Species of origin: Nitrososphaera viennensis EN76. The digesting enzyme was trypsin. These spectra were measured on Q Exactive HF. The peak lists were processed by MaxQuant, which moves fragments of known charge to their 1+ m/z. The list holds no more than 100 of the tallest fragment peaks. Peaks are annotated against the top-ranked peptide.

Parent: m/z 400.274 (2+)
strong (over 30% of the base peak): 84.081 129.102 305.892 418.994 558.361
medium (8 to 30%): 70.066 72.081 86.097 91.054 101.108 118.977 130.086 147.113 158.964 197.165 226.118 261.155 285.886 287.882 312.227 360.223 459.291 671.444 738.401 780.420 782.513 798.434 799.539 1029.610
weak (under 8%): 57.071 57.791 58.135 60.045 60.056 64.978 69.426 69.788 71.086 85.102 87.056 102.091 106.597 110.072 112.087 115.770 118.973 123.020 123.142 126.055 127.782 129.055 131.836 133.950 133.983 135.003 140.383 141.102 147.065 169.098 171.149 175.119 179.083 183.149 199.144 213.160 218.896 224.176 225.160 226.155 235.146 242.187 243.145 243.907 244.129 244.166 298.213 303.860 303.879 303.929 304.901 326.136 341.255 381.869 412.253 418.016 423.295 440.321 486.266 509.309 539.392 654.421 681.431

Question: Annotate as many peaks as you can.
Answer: 72.081 [imm V], 84.081 [imm K-NH3], 86.097 [imm L/I], 87.056 [imm N], 101.108 [a1+], 129.102 [y1-H2O+], 130.086 [y1-NH3+], 147.113 [y1+], 224.176 [b2-H2O+], 225.160 [b2-NH3+], 242.187 [b2+], 243.145 [y2-H2O+], 244.129 [y2-NH3+], 261.155 [y2+], 298.213 [int VVV], 312.227 [int LVV], 341.255 [b3+], 360.223 [y3+], 412.253 [int VVVN], 423.295 [b4-NH3+], 440.321 [b4+], 459.291 [y4+], 539.392 [b5+], 558.361 [y5+], 654.421 [y6-NH3+], 671.444 [y6+], 799.539 [parent+]

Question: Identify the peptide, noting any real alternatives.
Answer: KLVVVNK
Confidence: secure, 99%

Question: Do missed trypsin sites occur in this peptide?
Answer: Missed cleavage count: 1; located after K1.

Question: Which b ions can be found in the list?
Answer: b2, b3, b4 and b5.

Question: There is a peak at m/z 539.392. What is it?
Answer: m/z 539.392, ion b5+, the first 5 residues (KLVVV), charge 1+.